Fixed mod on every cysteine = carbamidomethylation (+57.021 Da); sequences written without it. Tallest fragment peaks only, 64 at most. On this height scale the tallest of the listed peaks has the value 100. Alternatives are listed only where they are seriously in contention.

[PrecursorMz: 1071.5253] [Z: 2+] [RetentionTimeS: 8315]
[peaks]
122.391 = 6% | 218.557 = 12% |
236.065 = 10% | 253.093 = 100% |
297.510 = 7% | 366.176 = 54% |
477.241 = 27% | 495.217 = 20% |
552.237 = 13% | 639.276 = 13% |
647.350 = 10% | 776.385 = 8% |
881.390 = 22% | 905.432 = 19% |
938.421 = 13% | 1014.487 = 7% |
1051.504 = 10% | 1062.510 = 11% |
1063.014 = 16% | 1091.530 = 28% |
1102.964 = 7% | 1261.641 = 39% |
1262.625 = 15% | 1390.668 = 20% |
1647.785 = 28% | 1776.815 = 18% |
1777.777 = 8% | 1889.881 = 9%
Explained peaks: 477.241 y4, 647.350 y6 +AV, 776.385 y7 +E, 905.432 y8 +E, 1091.530 y10 +SV, 1261.641 y12 +GL, 1390.668 y13 +E, 253.093 b2 +DH, 366.176 b3 +I, 495.217 b4 +E, 552.237 b5 +G, 639.276 b6 +S, 881.390 b8 +LE, 938.421 b9 +G, 1051.504 b10 +L, 1647.785 b16-H2O, 1062.510 prec-H2O^2, 1063.014 prec-NH3^2
Best match: DHIEGSLEGLSVEEAVTSNR 99%
Mods: none | Calculated monoisotopic mass: 2141.0237 Da | Neutral mass: 2141.036 Da | Residues whose order the peaks leave open: D1-H2, S11-V12, A15-V16, T17-R20

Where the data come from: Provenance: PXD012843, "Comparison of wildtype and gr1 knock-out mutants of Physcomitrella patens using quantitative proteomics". The sample was prepared from Physcomitrium patens. The study asks how loss of the plastid/mitochondrial glutathione reductase GR1 affects the moss proteome and redox balance. Wild-type background (redox sensor line) and gr1 knockout protonema were metabolically labelled with 15N and mixed, under low light or after 1 h of high light, with one label swap per light condition. Recorded for this sample: material: protonema; treatment: high light; time: 1 h; mixed genotypes: wild type background (plastid roGFP2 sensor line) and gr1 knockout. Digestion was done with trypsin. Fragmentation was carried out by HCD, with Q Exactive as the instrument.